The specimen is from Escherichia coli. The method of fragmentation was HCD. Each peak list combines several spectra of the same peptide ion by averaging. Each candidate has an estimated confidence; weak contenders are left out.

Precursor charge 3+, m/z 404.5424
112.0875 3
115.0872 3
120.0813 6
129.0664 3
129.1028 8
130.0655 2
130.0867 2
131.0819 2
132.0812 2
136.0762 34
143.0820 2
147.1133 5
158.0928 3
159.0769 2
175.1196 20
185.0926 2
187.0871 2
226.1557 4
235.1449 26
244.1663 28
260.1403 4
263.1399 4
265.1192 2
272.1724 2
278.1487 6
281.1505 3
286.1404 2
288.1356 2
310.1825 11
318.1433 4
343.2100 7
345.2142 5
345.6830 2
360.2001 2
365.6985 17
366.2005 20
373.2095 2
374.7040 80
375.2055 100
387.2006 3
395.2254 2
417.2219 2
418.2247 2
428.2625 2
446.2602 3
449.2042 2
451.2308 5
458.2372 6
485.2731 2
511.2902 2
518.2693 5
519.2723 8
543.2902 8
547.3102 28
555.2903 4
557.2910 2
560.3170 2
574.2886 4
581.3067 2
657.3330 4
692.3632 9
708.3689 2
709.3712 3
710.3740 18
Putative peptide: RITGDNPDAPR, 0.90
Molecular formula: C49H82N18O18; Theoretical neutral mass: 1210.6054 Da; Order taken from the database: R1-G4
Annotation:
m/z 175.1196: y1
m/z 543.2902: b5
m/z 343.2100: y3
m/z 278.1487: y5²⁺
m/z 458.2372: y4
m/z 555.2903: y5
m/z 657.3330: b6
m/z 263.1399: b5-H2O²⁺
m/z 158.0928: y1-NH3
m/z 112.0875: Imm-R-NH3
m/z 428.2625: b4
m/z 272.1724: y2